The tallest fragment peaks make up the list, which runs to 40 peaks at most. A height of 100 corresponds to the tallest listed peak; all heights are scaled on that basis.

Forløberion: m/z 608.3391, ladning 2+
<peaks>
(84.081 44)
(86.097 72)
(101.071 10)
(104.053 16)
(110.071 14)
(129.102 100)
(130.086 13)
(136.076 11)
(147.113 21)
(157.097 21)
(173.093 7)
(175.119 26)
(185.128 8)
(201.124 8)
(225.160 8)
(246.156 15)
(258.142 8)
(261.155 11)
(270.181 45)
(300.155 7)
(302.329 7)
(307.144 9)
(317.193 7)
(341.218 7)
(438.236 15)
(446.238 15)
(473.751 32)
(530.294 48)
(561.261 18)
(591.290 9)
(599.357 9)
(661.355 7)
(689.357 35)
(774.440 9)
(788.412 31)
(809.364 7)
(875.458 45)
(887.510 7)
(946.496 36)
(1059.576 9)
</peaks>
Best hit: GVLASVKDEAAR [firm, 99%]
Modified residues: none; Theoretical neutral mass: 1214.6619 Da; Share of listed intensity explained: 73%; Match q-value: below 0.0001; Protein match: SSU ribosomal protein S9P/S16 (QR46_0337, A0A132NZX8); Protein positions: 147-158; Measured neutral mass: 1214.664 Da
Peaks accounted for:
129.102: a2
86.097: imm L/I
530.294: y10^2
270.181: b3
875.458: y8
84.081: imm K-17
946.496: y9
689.357: y6
473.751: y9^2
175.119: y1
157.097: b2
561.261: y5
446.238: y4
246.156: y2
438.236: y8^2
1059.576: y10
185.128: internal-LA
258.142: internal-ASV
317.193: y3
341.218: b4

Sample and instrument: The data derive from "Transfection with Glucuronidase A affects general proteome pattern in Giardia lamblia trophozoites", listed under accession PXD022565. This one is from Giardia duodenalis assemblage B. Sample details: strain: WBC6; material: trophozoites; genotype: wild type (untransfected); medium: modified TYI-S-33. For digestion, trypsin was used. Mass spectrometer Q Exactive HF, fragmentation HCD.